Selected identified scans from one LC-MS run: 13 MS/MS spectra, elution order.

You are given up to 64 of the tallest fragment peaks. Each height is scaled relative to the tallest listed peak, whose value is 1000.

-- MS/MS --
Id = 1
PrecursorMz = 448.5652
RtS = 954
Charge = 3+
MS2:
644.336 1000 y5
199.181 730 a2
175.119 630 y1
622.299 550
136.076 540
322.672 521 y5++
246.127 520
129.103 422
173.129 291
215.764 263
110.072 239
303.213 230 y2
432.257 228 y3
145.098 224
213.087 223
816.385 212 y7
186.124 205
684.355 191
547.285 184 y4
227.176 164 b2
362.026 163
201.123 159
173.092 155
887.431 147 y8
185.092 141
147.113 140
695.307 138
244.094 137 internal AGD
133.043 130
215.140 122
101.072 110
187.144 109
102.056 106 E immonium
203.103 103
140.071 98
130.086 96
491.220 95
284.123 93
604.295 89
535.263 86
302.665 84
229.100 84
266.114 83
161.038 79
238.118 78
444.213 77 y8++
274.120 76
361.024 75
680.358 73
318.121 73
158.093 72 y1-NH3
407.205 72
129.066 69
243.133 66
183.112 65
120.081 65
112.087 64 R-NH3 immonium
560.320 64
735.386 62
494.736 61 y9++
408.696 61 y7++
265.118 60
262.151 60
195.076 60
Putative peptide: IIETAGDPDEKR (secure, 99%)

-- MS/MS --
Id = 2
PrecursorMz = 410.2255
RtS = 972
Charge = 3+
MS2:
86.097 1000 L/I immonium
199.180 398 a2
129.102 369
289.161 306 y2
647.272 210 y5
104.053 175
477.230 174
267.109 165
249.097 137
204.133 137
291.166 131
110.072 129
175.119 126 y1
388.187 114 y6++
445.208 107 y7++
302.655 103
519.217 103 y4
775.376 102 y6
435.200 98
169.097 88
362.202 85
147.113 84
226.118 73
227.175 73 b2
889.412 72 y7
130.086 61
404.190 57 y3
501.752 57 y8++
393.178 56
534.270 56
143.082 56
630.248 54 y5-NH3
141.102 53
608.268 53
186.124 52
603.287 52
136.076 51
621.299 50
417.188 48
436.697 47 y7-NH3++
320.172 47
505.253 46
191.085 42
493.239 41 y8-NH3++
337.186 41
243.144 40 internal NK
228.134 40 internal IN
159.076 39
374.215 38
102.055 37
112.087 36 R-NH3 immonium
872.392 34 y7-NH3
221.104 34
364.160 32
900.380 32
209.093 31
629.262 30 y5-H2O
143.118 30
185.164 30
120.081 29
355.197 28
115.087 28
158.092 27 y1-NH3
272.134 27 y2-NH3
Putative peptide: LIINKQDDNR (secure, 99%)
Probably co-isolated: EHPAVSMDASGK/3 at m/z 410.19, with 147.113 (y1), 204.133 (y2), 267.109 (b2), 291.166 (y3), 362.202 (y4), 364.160 (b3), 435.200 (b4), 477.230 (y5), 534.270 (b5), 608.268 (y6), 621.299 (b6)

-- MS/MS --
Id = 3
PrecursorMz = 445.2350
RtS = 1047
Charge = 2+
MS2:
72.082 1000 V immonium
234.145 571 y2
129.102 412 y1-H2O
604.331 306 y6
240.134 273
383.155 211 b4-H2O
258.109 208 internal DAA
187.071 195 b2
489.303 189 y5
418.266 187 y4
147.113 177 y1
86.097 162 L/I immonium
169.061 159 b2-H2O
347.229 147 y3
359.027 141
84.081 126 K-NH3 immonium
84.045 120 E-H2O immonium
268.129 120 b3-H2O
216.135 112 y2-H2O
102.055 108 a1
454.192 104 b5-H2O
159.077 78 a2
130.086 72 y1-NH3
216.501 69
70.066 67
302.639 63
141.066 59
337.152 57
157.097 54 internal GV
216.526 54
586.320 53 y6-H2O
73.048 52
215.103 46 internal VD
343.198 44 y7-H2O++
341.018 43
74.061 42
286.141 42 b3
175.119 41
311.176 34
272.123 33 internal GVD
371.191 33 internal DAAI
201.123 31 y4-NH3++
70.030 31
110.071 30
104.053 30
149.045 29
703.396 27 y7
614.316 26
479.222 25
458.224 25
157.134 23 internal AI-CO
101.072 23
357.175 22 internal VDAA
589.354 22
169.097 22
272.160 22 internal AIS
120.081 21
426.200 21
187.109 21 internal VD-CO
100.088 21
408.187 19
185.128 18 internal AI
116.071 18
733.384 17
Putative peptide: EGVDAAISK (secure, 99%)

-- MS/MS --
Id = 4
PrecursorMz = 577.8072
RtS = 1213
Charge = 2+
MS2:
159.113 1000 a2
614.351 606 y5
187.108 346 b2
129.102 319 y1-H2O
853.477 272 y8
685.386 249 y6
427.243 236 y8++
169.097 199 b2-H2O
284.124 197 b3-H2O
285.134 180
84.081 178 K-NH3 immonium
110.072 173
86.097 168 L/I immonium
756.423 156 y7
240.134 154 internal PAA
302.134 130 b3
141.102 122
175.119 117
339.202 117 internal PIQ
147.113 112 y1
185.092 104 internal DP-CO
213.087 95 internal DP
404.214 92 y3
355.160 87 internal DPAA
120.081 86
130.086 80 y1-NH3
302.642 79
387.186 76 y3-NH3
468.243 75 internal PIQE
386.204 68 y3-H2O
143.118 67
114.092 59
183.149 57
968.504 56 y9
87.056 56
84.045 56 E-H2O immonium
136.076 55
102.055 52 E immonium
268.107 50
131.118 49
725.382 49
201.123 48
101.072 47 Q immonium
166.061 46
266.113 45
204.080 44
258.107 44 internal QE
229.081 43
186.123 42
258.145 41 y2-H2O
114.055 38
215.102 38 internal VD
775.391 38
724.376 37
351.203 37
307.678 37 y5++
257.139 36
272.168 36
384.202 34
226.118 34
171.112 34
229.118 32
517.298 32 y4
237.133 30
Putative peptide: SVDPAAPIQEK (secure, 99%)

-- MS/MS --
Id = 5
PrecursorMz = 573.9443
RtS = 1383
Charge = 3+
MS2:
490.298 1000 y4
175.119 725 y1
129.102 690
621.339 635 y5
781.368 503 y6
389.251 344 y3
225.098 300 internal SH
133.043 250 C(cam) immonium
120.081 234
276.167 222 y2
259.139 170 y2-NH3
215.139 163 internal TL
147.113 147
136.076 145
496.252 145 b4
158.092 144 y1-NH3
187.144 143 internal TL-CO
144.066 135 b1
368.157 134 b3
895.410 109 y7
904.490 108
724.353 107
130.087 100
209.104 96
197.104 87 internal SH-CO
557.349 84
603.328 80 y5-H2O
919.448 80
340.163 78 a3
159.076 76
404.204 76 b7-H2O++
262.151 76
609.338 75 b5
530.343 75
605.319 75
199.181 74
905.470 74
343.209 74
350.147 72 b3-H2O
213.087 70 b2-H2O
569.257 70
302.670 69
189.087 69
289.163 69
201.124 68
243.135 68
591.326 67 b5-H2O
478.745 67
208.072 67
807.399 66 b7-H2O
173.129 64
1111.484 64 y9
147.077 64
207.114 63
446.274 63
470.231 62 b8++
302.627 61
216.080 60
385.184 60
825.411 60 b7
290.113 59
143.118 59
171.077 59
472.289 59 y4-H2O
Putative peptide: [+42.0106]-TSHKIDTNC[+57.0215]MTLTR (secure, 99%)

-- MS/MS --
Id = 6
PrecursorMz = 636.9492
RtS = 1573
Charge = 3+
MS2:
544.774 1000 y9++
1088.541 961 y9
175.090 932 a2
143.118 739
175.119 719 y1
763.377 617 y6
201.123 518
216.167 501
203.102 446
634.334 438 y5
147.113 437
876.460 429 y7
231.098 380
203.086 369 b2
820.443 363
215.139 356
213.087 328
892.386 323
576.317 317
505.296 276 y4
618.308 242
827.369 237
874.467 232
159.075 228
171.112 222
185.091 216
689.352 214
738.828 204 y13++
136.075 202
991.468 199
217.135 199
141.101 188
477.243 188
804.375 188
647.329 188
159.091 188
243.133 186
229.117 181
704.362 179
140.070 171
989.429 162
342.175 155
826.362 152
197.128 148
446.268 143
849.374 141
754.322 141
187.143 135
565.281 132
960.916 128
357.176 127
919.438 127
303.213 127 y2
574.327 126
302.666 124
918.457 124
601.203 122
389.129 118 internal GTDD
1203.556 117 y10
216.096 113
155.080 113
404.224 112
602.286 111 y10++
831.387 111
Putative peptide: AMTEGTDDPDLEEAMKR (secure, 99%)

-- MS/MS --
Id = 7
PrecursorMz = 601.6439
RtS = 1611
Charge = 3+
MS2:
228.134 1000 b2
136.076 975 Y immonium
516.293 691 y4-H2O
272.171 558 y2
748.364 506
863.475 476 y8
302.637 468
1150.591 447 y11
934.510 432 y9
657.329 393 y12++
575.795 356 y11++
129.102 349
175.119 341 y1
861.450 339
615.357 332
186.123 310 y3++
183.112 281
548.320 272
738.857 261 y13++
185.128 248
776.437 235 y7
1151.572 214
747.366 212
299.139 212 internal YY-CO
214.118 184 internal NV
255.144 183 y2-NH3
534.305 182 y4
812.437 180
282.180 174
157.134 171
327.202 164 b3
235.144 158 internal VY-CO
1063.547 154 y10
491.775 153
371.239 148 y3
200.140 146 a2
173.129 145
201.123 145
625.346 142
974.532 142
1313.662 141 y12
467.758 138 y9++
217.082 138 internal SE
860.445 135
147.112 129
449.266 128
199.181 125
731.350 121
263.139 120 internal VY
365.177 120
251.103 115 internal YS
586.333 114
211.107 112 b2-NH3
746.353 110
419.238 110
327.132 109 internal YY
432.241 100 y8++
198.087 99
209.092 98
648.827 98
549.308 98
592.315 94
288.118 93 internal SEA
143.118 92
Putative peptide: INVYYSEASGGKYVPR (probable, 90%)

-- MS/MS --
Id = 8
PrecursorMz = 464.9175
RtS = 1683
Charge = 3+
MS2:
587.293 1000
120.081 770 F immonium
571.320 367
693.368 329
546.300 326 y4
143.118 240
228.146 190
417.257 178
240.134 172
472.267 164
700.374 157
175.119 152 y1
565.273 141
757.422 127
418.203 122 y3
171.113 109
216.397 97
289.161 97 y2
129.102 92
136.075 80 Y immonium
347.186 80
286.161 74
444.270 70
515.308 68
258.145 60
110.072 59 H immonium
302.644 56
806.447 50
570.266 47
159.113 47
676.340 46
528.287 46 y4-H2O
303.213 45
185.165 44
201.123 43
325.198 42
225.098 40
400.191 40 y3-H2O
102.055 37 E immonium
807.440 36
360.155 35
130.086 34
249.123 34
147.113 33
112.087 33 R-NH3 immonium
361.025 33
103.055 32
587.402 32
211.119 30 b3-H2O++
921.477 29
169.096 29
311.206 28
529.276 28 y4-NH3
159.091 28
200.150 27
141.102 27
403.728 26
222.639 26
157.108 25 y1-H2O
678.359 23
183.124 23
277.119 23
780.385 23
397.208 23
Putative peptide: KYFAHISKENR (probable, 90%)

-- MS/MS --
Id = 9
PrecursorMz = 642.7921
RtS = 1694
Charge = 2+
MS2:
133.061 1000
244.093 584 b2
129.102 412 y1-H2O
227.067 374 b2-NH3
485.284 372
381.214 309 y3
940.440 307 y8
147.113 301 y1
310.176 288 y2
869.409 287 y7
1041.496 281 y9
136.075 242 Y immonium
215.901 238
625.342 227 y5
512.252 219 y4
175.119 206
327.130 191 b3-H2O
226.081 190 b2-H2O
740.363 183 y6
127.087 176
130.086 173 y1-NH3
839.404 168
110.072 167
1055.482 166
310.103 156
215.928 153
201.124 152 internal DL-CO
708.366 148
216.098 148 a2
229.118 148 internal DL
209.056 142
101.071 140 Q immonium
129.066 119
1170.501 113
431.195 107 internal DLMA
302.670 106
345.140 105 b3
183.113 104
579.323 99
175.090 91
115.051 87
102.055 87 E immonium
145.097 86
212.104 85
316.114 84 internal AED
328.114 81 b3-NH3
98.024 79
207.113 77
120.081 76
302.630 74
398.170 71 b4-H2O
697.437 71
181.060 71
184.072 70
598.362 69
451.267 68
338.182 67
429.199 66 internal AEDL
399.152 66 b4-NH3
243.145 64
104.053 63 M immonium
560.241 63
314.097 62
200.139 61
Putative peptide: DQTAEDLMAYK (secure, 99%)

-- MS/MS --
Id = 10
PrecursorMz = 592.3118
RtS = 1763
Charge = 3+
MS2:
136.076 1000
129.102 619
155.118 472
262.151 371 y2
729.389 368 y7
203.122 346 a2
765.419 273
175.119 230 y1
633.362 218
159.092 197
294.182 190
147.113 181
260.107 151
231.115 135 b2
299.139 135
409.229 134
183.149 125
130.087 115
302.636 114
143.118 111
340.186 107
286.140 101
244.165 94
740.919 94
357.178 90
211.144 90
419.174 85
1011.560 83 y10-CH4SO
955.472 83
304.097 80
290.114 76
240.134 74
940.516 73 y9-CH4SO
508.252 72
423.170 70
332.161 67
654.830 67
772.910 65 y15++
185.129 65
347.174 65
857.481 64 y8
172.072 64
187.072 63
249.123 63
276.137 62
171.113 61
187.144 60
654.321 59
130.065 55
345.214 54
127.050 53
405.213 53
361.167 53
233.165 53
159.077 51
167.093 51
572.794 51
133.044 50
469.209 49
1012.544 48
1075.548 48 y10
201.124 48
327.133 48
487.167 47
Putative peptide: VMGDLALAM[+15.9949]KPAIADSR (probable, 90%)

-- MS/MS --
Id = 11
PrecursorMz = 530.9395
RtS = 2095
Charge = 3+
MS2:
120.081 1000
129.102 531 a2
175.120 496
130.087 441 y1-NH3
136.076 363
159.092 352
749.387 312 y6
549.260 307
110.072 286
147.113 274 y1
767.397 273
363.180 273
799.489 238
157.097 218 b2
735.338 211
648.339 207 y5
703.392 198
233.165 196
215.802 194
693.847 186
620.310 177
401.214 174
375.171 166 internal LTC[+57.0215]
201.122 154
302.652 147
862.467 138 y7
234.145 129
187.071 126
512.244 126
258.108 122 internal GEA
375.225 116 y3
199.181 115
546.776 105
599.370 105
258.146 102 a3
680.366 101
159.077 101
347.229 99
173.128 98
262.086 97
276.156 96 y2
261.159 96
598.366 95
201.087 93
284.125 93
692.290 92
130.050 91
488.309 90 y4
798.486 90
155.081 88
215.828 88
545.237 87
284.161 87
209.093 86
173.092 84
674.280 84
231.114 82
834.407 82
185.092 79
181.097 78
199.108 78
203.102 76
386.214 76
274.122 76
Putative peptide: VGEATEAALTC[+57.0215]LVEK (secure, 99%)
Probably co-isolated: EPVWWGMR/2 at m/z 530.76, with 175.120 (y1), 363.180 (y3), 549.260 (y4), 735.338 (y5), 834.407 (y6)

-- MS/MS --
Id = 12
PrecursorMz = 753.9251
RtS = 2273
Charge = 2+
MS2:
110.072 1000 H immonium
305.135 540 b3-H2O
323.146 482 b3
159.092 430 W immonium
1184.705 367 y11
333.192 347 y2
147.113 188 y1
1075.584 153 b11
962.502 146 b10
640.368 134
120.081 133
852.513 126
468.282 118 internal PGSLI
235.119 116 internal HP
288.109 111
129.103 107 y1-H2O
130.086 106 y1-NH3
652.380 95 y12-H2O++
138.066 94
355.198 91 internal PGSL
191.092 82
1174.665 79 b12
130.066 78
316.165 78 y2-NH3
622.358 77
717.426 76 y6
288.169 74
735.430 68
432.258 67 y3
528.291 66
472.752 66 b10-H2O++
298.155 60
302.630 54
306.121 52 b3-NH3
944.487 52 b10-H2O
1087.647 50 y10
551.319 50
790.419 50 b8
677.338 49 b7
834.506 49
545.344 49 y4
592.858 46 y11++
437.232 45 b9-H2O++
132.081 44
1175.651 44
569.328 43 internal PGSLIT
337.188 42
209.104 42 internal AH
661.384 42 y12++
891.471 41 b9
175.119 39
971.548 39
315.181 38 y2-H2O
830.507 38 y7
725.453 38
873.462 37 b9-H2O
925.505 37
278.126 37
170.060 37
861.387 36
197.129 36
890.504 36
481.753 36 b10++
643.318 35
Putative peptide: NAHPGSLITALVWK (secure, 99%)

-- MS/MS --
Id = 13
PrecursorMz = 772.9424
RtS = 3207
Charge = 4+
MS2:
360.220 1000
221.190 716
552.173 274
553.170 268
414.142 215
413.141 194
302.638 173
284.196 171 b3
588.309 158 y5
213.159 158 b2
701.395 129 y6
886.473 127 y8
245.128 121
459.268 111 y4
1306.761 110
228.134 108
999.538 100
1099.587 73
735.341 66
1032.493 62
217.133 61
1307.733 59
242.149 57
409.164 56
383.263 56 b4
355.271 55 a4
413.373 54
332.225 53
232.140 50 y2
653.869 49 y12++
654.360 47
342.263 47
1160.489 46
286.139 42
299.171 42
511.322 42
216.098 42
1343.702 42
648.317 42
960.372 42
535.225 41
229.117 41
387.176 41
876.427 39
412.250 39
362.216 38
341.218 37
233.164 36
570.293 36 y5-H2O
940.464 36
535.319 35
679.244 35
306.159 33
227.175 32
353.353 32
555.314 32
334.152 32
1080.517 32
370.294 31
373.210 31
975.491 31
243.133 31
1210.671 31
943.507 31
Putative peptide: IVAVIGAVVDVQFDDKLPPILNALEVQGR (probable, 90%)

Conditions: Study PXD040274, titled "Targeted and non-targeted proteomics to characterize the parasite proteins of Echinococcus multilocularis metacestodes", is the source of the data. Sample: Echinococcus multilocularis. Enzyme: trypsin. Fragmentation used: HCD.